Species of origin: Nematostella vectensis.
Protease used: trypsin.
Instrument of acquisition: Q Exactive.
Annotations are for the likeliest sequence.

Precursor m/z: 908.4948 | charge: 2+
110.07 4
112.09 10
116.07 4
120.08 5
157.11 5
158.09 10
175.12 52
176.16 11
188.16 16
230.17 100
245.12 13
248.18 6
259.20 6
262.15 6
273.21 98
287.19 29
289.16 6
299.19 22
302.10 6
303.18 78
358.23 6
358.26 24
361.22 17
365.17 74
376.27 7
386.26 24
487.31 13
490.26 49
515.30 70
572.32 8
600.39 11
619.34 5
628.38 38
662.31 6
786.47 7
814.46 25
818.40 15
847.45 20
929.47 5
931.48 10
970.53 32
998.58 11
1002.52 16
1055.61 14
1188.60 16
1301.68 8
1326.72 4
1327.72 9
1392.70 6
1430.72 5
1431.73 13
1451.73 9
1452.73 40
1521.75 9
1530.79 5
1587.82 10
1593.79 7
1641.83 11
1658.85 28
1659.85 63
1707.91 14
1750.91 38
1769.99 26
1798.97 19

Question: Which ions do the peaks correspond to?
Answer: y1 at 175.12, y2 at 262.15, y3 at 361.22, y4 at 490.26, y6 at 662.31, y8 at 818.40, y9 at 931.48, y10 at 1002.52, y11 at 1188.60, y12 at 1301.68, y13 at 1430.72, b1 at 287.19, b2 at 386.26, b3 at 515.30, b4 at 628.38, b5 at 814.46, b7 at 998.58, b8 at 1055.61, b11 at 1326.72, y1-H2O at 157.11, y1-NH3 at 158.09, y2-NH3 at 245.12, a1 at 259.20, a2 at 358.26, a3 at 487.31, a4 at 600.39, a5 at 786.47, int(GDE) at 302.10, imm(R-NH3) at 112.09, cleaved tag at 230.17

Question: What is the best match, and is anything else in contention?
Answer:
* [TMT6plex]-GVEIWALGVGDEVSR - almost certain

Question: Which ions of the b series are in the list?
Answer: b1, b2, b3, b4, b5, b7, b8 and b11.